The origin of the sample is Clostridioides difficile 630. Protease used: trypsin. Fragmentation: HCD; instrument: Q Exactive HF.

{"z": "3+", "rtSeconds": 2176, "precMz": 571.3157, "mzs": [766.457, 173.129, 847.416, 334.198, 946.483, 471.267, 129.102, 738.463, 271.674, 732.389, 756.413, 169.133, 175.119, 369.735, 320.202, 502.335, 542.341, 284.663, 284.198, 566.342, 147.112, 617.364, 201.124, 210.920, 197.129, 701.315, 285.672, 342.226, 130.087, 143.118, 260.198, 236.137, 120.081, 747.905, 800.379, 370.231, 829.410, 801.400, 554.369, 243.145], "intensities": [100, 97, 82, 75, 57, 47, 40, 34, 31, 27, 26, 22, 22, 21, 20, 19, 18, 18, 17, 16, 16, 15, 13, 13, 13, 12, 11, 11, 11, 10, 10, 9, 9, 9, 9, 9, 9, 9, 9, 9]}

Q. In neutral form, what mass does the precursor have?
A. (m/z − 1.00728) × 3 = 1710.925 Da.

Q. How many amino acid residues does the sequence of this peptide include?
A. 15 residues.

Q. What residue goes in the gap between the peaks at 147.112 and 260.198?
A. For a gap of 113.086, the match is leucine or isoleucine (L/I), with residue mass 113.084.

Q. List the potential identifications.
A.
1. SINRVPVVDDDNKLK | 99%

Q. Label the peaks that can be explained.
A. {"129.102": "y1-H2O", "130.087": "y1-NH3", "147.112": "y1", "169.133": "internal VP-CO", "173.129": "a2", "197.129": "internal VP", "201.124": "b2", "236.137": "b4++", "243.145": "internal NK", "260.198": "y2", "285.672": "b5++", "334.198": "b6++", "471.267": "b4", "502.335": "y4", "617.364": "y5", "732.389": "y6", "738.463": "a7", "747.905": "y13-NH3++", "756.413": "y13++", "766.457": "b7", "829.410": "y7-H2O", "847.416": "y7", "946.483": "y8"}

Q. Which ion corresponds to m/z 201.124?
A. m/z 201.124, ion b2, the first 2 residues (SI), charge 1+.

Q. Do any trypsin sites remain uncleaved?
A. 2 left uncut: after R4 and K13.

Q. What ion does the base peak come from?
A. It is b7 at m/z 766.457: the first 7 residues (SINRVPV), charge 1+.

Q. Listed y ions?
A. y1, y2, y4, y5, y6, y7, y8 and y13.